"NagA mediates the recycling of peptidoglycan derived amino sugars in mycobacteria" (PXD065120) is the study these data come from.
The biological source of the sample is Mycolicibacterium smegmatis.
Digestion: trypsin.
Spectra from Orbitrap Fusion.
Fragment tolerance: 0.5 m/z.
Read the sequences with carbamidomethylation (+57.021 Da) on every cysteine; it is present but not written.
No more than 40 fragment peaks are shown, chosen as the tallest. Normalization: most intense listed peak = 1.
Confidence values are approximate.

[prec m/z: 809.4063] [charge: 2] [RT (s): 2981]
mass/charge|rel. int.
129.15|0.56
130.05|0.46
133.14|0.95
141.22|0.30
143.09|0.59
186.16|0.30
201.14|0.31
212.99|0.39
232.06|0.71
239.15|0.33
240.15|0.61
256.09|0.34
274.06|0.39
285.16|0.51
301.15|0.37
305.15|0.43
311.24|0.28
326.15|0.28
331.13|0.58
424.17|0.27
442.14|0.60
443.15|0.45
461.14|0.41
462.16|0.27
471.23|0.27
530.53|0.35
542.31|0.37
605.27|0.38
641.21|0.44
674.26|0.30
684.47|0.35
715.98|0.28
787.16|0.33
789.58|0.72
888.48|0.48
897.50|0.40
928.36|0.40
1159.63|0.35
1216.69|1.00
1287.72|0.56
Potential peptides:
1. GLCAGGDVVALYHSAK: very strong, 99%
Elemental formula: C70H112N20O22S; Calculated monoisotopic mass: 1616.7981 Da; Error: -0.0 ppm; Share of listed intensity explained: 37%; Backbone bonds with an ion: 8 of 15; Protein match: 3-hydroxyisobutyryl-CoA hydrolase (echA9, I7GDU3); Taxon: Mycolicibacterium smegmatis; Observed mass: 1616.798 Da; Residues whose order the peaks leave open: G1-C3, G6-V8, A10-L11, S14-K16
Assignments: 305.15 y3; 442.14 y4; 605.27 y5; 789.58 y7; 888.48 y8; 1159.63 y11; 1216.69 y12; 1287.72 y13; 331.13 b3; 129.15 y1-H2O; 424.17 y4-H2O; 143.09 a2